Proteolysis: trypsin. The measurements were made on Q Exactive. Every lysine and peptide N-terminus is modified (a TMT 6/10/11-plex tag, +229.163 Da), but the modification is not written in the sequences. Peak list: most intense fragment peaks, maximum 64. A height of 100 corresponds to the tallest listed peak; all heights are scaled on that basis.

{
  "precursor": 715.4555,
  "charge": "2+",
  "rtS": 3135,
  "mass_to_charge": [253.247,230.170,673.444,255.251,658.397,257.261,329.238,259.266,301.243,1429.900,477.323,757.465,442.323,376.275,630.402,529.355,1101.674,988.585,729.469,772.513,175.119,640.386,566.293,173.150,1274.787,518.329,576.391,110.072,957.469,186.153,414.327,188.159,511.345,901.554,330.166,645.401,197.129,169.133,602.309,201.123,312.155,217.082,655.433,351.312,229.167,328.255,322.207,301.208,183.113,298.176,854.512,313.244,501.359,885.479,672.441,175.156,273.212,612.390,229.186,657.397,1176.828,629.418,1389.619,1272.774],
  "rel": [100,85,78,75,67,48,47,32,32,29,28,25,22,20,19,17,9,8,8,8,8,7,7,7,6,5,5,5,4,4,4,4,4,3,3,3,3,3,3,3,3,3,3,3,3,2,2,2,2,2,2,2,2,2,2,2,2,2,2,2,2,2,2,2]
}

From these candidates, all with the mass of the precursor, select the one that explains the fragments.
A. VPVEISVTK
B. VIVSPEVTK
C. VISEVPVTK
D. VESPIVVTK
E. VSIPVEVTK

C, namely VISEVPVTK. How many b and y ions does each candidate match? 6 for A, 8 for B, 14 for C, 6 for D and 8 for E.

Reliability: 99%
Annotation:
ion	m/z
whole tag	230.170
y4	673.444
b4	658.397
b1	329.238
a1	301.243
parent	1429.900
y2	477.323
b5	757.465
b2	442.323
y1	376.275
a4	630.402
b3	529.355
y8	1101.674
y7	988.585
a5	729.469
y5	772.513
b4-H2O	640.386
y3	576.391
a2	414.327
b3-H2O	511.345
y6	901.554
internal ISE	330.166
internal VP	197.129
internal VP-CO	169.133
internal IS	201.123
internal ISE-H2O	312.155
internal SE	217.082
y4-H2O	655.433
internal IS-H2O	183.113
internal PVT	298.176
b6	854.512
a3	501.359